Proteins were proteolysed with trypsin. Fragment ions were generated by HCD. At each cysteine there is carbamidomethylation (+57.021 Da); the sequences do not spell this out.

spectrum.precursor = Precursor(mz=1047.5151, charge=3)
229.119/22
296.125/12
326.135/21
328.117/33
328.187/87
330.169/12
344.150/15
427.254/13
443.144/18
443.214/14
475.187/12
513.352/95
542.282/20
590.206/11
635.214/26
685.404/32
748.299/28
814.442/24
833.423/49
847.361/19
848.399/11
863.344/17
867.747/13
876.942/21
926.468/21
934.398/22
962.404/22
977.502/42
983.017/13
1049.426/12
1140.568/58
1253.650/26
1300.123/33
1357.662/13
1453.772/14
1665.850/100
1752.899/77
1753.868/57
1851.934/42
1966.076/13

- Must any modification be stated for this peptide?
  Nope.

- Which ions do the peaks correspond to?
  [(1665.850, "y14"), (513.352, "y4"), (328.187, "b3"), (1752.899, "y15"), (1140.568, "y9"), (833.423, "y14^2"), (1851.934, "y16"), (977.502, "y8"), (1300.123, "y22^2"), (328.117, "internal DPD"), (685.404, "y6"), (748.299, "internal PDDFCI"), (1253.650, "y10"), (635.214, "internal PDDFC"), (814.442, "y7"), (229.119, "internal VE"), (926.468, "y16^2"), (876.942, "y15^2"), (542.282, "b5"), (443.144, "internal DPDD"), (443.214, "internal VEVD"), (1453.772, "y12"), (983.017, "y17^2"), (427.254, "b4")]

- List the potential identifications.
  VVEVDPDDFCIVSPDTVIYYEGDPIKR 0.98